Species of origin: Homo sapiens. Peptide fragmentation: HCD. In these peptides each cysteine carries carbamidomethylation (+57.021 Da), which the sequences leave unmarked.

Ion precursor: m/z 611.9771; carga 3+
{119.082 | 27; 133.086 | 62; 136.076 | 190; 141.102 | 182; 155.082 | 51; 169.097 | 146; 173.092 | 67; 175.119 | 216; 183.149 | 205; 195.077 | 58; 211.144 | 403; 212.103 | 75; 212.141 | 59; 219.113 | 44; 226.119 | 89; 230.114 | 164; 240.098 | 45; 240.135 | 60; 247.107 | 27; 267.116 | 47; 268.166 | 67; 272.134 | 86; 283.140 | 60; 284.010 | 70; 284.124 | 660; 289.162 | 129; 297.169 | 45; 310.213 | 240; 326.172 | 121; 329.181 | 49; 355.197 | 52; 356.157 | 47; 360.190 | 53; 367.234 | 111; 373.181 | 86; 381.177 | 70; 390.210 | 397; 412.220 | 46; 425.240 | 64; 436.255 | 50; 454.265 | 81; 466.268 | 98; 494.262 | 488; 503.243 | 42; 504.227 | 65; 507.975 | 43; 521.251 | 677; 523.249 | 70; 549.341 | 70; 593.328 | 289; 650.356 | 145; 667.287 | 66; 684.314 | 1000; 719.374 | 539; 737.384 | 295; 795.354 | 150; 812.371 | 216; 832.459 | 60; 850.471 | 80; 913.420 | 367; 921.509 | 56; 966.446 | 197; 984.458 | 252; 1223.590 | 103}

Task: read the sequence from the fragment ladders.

The 3+ precursor at m/z 611.9771 corresponds to a neutral mass of 1832.909 Da.

y series, read from the C-terminus, beginning at water plus a proton (19.018):
y1 175.119: +156.101 = R
y2 289.162: +114.043 = N
y3 390.210: +101.048 = T
y4 521.251: +131.041 = M
y5 684.314: +163.063 = Y
y6 812.371: +128.057 = Q
y7 913.420: +101.049 = T
y8 984.458: +71.038 = A
From the last y ion to the whole peptide (MH+): 849.46 = residues not identified by this step

b series, read from the N-terminus, beginning at a proton (1.007):
b2 169.097: +168.090 = tentatively A + P, order unknown
b3 284.124: +115.027 = D
b4 381.177: +97.053 = P
b5 494.262: +113.085 = L/I
b6 593.328: +99.066 = V
b7 650.356: +57.028 = G
b8 737.384: +87.028 = S
b9 850.471: +113.087 = L/I
b10 921.509: +71.038 = A

These steps get as far as <168.090>DPLVGSLATQYMTNR, leaving the gaps open. L = Leu or Ile.

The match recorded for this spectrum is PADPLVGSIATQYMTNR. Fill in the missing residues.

PA accounts for the 168.090 gap (calc. 168.090).
The whole peptide comes to 1832.909 Da, against 1832.909 measured.

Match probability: 99%
Fragment matches:
m/z 136.076: imm. Y
m/z 141.102: a2
m/z 155.082: int. AT-H2O
m/z 169.097: b2
m/z 173.092: int. AT
m/z 175.119: y1
m/z 183.149: int. PL-CO
m/z 211.144: int. PL
m/z 212.103: int. TQ-H2O
m/z 230.114: int. TQ
m/z 272.134: y2-NH3
m/z 284.124: b3
m/z 289.162: y2
m/z 310.213: int. PLV
m/z 326.172: int. DPL
m/z 329.181: int. GSIA
m/z 367.234: int. PLVG
m/z 373.181: y3-NH3
m/z 381.177: b4
m/z 390.210: y3
m/z 425.240: int. DPLV
m/z 454.265: int. PLVGS
m/z 466.268: a5
m/z 494.262: b5
m/z 503.243: y4-H2O
m/z 504.227: y4-NH3
m/z 521.251: y4
m/z 593.328: b6
m/z 650.356: b7
m/z 667.287: y5-NH3
m/z 684.314: y5
m/z 719.374: b8-H2O
m/z 737.384: b8
m/z 795.354: y6-NH3
m/z 812.371: y6
m/z 832.459: b9-H2O
m/z 850.471: b9
m/z 913.420: y7
m/z 921.509: b10
m/z 966.446: y8-H2O
m/z 984.458: y8
m/z 1223.590: y11-H2O